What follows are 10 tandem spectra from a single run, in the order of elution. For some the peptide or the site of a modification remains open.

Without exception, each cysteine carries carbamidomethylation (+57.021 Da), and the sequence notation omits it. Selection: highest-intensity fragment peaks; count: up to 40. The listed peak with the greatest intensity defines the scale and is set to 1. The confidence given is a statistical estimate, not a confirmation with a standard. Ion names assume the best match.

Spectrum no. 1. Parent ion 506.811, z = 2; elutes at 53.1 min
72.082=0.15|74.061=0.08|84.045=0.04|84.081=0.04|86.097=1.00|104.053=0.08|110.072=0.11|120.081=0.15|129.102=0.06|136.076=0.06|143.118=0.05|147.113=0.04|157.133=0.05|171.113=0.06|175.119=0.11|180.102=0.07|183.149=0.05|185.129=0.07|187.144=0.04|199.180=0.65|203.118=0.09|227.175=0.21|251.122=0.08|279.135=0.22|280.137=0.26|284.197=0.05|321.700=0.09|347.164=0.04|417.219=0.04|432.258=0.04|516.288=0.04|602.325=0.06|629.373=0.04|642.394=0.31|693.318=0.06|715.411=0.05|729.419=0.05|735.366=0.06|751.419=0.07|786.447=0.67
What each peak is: 86.097 = immonium L/I, 786.447 = y8, 199.180 = a2, 642.394 = y6, 227.175 = b2, 72.082 = immonium V, 175.119 = y1, 321.700 = y6(2+), 171.113 = internal IG, 143.118 = internal IG-CO, 729.419 = y7, 284.197 = b3, 432.258 = y4
Sequences that fit:
* LIGSPIVSAR [high, 99%]

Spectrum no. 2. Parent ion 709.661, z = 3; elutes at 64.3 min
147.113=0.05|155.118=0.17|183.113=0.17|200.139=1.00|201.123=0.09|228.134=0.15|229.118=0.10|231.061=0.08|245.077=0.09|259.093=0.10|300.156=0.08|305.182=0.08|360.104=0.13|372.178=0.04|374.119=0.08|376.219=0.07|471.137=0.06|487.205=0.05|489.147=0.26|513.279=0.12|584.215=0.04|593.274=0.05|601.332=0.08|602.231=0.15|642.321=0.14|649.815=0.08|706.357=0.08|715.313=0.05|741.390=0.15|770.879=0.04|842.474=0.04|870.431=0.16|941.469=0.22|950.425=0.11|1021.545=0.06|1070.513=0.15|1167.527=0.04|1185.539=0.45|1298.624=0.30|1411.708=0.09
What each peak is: none
Sequences that fit: no confident match

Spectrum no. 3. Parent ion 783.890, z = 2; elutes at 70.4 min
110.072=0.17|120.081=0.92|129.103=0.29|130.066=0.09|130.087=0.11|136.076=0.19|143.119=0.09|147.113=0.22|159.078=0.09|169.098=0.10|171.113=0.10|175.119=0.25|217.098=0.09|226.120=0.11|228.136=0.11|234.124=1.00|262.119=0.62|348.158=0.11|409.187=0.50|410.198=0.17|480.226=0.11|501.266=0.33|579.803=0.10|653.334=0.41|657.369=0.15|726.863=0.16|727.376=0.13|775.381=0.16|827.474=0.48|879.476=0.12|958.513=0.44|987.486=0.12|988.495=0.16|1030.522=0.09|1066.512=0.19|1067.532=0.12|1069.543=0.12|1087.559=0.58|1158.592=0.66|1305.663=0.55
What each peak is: 234.124 = a2, 120.081 = immonium F, 1158.592 = y10, 262.119 = b2, 1087.559 = y9, 1305.663 = y11, 409.187 = b3, 827.474 = y7, 958.513 = y8, 653.334 = y11(2+), 501.266 = y4, 129.103 = y1-H2O, 147.113 = y1, 1066.512 = b9, 775.381 = parent-NH3(2+), 726.863 = y12(2+), 1069.543 = y9-H2O, 480.226 = b4, 130.087 = y1-NH3, 348.158 = internal FAE, 226.120 = internal PQ, 579.803 = y10(2+)
Sequences that fit:
* NFFAEMGVR[Methyl]PQEK [low, 45%]

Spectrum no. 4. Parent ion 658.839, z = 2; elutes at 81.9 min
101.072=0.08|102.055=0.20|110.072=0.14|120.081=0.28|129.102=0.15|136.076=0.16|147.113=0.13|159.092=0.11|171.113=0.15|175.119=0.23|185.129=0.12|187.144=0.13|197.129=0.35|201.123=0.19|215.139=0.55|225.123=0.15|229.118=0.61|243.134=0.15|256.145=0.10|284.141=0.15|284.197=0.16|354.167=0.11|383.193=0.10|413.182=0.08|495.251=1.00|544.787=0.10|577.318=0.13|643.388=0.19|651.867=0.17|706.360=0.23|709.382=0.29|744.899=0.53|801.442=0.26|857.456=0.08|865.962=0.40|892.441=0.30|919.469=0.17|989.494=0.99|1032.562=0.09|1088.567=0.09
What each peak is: none
Sequences that fit: none found

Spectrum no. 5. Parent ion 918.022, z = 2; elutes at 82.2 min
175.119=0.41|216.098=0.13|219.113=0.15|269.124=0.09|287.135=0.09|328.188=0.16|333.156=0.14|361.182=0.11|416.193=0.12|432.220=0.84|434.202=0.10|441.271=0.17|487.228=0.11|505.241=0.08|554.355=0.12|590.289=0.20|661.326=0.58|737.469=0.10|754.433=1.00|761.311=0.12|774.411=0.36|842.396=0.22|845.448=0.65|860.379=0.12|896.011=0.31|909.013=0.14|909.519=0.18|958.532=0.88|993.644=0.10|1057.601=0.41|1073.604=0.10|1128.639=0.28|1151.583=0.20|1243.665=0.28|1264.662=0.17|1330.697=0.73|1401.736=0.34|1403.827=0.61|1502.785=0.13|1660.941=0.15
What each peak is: none
Sequences that fit: unassigned

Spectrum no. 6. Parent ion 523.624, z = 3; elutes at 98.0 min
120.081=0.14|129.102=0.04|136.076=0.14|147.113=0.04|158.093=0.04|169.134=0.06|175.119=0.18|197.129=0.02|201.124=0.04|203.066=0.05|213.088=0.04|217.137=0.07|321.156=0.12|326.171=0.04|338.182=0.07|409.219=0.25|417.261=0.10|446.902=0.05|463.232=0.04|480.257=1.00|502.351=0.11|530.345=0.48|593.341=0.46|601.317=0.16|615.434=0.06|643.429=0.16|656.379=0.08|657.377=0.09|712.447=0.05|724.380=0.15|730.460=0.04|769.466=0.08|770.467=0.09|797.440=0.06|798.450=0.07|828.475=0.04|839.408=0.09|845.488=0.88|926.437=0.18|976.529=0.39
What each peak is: 480.257 = y4, 845.488 = b7, 530.345 = b4, 593.341 = y5, 976.529 = b8, 409.219 = y3, 175.119 = y1, 926.437 = y8, 643.429 = b5, 724.380 = y6, 120.081 = immonium F, 136.076 = immonium Y, 321.156 = y2-NH3, 502.351 = a4, 839.408 = y7, 338.182 = y2, 615.434 = a5, 712.447 = b6-H2O, 203.066 = internal SD, 201.124 = internal IS, 730.460 = b6, 463.232 = y4-NH3, 158.093 = y1-NH3
Sequences that fit:
* R[Methyl]LFVISDMIAAYR [low, 55%]

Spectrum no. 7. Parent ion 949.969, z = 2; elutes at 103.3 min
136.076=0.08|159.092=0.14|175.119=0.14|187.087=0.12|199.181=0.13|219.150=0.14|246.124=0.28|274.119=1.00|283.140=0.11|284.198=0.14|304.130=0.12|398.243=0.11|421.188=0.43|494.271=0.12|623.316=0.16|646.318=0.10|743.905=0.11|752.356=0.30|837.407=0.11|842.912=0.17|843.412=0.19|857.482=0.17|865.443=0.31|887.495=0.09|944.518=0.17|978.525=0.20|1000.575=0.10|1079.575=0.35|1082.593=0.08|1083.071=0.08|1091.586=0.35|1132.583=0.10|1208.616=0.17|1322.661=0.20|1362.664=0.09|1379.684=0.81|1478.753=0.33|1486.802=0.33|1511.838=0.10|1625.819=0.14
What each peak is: 274.119 = b2, 1379.684 = y12, 421.188 = b3, 1079.575 = y9, 1478.753 = y13, 865.443 = y7, 752.356 = y6, 246.124 = a2, 978.525 = y8, 1322.661 = y11, 1208.616 = y10, 623.316 = y5, 159.092 = immonium W, 175.119 = y1, 1625.819 = y14, 494.271 = y4, 1362.664 = y12-NH3
Sequences that fit:
* SWFVGNQ[Deamidated]TLIEETAFR [high, 98%]

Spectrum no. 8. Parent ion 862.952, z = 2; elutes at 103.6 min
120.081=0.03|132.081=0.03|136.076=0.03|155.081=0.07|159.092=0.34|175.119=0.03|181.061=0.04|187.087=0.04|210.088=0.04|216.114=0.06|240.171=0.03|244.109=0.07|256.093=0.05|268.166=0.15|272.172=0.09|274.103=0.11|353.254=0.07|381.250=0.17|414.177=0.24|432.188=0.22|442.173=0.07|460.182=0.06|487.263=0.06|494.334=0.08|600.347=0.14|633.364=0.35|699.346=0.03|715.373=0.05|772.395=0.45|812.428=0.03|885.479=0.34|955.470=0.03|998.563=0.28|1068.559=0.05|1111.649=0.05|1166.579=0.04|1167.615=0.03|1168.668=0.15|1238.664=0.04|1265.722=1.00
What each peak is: none
Sequences that fit: none found

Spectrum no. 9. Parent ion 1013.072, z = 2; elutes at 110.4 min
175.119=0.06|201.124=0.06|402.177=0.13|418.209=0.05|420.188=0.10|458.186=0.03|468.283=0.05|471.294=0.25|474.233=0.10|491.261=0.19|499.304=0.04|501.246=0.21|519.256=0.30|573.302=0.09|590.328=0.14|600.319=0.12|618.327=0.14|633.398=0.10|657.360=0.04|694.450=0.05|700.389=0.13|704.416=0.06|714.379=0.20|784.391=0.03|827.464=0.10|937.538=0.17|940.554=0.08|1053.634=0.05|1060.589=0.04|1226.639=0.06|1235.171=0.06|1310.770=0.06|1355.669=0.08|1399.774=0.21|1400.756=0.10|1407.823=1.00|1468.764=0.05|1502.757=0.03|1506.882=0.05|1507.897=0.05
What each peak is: none
Sequences that fit: unknown

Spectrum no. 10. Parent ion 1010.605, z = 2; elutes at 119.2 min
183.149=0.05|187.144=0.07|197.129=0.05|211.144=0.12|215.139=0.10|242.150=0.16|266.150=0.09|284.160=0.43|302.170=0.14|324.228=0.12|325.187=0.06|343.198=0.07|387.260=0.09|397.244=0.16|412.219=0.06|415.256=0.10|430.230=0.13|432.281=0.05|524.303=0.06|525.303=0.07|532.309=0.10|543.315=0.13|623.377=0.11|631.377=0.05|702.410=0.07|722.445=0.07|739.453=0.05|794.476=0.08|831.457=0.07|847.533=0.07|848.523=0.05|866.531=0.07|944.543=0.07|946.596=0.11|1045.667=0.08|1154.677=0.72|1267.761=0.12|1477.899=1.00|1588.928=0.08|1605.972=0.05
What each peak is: 1477.899 = y14, 1154.677 = y11, 284.160 = b3-H2O, 397.244 = b4-H2O, 242.150 = internal LQ, 302.170 = b3, 430.230 = internal STLQ, 543.315 = b5, 211.144 = internal PL, 1267.761 = y12, 324.228 = internal PLL, 623.377 = internal PILEAV, 415.256 = b4, 215.139 = internal TL, 532.309 = y5, 387.260 = a4, 794.476 = y15-H2O(2+), 1588.928 = y15-NH3, 343.198 = internal TLQ, 525.303 = b5-H2O, 944.543 = y9, 187.144 = internal TL-CO, 866.531 = b8, 702.410 = y7, 831.457 = y8, 325.187 = internal TLQ-H2O, 183.149 = internal PL-CO, 1605.972 = y15, 848.523 = b8-H2O, 197.129 = internal TL-H2O, 631.377 = y6, 739.453 = y14(2+)
Sequences that fit:
* LSTLQPLLPILEAVVQTGK [high, 98%]

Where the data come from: Taxon: Methylocystis hydrogenophila. The study tests whether the type IIa methanotroph Methylocystis sp. strain SC2 can use hydrogen together with methane to raise biomass and protein yield. Cultures were grown at different CH4/O2 ratios with or without added H2, and their proteomes were compared by label-free proteomics. Experimental condition: strain: SC2; material: cells. Digestion of the proteins employed trypsin. The experiment used Q Exactive as its mass spectrometer.